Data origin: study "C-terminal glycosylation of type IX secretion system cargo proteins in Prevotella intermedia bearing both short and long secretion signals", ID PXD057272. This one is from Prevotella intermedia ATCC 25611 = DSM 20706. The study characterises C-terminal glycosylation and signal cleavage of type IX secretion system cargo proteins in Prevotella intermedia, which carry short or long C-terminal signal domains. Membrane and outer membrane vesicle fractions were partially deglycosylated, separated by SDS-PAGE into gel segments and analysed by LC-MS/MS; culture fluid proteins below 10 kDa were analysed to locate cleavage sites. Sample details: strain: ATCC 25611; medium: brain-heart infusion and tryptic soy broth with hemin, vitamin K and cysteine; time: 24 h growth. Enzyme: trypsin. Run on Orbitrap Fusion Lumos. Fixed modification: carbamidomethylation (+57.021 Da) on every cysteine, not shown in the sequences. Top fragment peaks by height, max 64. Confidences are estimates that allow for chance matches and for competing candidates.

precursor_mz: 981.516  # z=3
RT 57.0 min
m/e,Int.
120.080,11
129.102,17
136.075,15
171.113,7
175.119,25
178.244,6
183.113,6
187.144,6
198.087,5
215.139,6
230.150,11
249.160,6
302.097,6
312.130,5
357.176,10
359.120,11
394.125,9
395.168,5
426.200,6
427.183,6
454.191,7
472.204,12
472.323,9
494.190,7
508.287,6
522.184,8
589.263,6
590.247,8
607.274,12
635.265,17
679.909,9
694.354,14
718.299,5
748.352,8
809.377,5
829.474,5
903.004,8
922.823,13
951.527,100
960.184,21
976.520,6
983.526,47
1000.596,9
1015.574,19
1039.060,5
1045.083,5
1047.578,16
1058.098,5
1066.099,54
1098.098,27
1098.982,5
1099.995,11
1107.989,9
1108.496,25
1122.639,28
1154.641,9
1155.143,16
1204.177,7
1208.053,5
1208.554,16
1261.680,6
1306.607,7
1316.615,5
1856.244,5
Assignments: 175.119 y1+ | 472.323 y4+ | 679.909 y11++ | 983.526 y16++ | 1047.578 y17++ | 1098.098 y18++ | 1154.641 y19++ | 171.113 b2+ | 357.176 b4+ | 472.204 b5+ | 635.265 b6+ | 748.352 b7+ | 1000.596 y8-NH3+ | 951.527 y16-CH4SO++ | 1015.574 y17-CH4SO++ | 1039.060 y17-NH3++ | 1066.099 y18-CH4SO++ | 1122.639 y19-CH4SO++ | 454.191 b5-H2O+ | 607.274 a6+ | 960.184 p-CH4SO+++ | 302.097 int. ADD | 359.120 int. GADD | 394.125 int. DDY | 120.080 Imm-F | 136.075 Imm-Y | 1155.143 y19++ isotope
Leading candidate: IGADDYITKPFSM(+15.99)EELVFRIEAILR (90%)
PTMs: oxidation on M13; Bond coverage: 10 of 24; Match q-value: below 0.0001; Neutral mass: 2941.526 Da